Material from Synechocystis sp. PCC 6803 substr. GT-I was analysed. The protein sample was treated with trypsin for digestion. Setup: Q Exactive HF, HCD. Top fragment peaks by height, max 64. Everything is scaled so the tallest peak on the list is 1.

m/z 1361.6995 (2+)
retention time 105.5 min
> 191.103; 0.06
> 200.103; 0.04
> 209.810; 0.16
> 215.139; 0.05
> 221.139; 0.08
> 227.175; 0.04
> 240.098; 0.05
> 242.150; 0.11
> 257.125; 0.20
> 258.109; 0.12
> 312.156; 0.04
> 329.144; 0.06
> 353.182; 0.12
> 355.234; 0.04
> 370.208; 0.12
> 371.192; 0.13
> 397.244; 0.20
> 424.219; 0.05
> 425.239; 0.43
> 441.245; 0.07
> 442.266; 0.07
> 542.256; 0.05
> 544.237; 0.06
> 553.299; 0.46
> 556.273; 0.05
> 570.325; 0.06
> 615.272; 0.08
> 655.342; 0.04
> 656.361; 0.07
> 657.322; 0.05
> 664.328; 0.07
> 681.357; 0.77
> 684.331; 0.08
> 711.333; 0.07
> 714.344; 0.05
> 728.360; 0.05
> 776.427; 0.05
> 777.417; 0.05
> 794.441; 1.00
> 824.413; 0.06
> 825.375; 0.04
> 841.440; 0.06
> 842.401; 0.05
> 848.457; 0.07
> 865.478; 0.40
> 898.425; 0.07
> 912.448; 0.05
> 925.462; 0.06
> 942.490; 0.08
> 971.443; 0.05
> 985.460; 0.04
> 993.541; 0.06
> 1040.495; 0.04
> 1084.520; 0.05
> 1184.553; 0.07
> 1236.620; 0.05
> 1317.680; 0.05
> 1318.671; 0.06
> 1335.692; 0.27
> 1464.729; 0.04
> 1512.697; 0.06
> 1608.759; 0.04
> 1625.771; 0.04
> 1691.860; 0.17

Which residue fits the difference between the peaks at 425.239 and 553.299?
The distance between the peaks is 128.060, which fits the residue mass of glutamine (Q), 128.059.

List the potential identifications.
[Gln->pyro-Glu]-QSLLQQLAQDQVEQVANTAQELLTA
P(correct): 99%
Next best: none found

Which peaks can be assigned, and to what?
{"y2 +TA": 191.103, "b3 +[Gln->pyro-Glu]-QSL": 312.156, "b4 +L": 425.239, "b5 +Q": 553.299, "b6 +Q": 681.357, "b7 +L": 794.441, "b8 +A": 865.478, "b9 +Q": 993.541, "b11 +DQ": 1236.620, "b12 +V": 1335.692, "b13 +E": 1464.729, "b15 +QV": 1691.860, "y6-18": 656.361, "y9-18": 942.490, "b6-17": 664.328, "b7-18": 776.427, "b7-17": 777.417, "b8-17": 848.457, "b12-18": 1317.680, "b12-17": 1318.671, "a4": 397.244, "int(AQ)": 200.103, "int(LT)": 215.139, "int(LL)": 227.175, "int(EQ-18)": 240.098, "int(LQ)": 242.150, "int(QQ)": 257.125, "int(EQ)": 258.109, "int(AQE)": 329.144, "int(QEL-18)": 353.182, "int(LLQ)": 355.234, "int(LQQ)": 370.208, "int(QEL)": 371.192, "int(QQLA)": 441.245, "int(SLLQ)": 442.266}

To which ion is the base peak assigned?
The signal at m/z 794.441 is annotated b7: the first 7 residues (QSLLQQL), charge 1+.

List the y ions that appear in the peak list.
y2.

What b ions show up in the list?
b3, b4, b5, b6, b7, b8, b9, b11, b12, b13 and b15.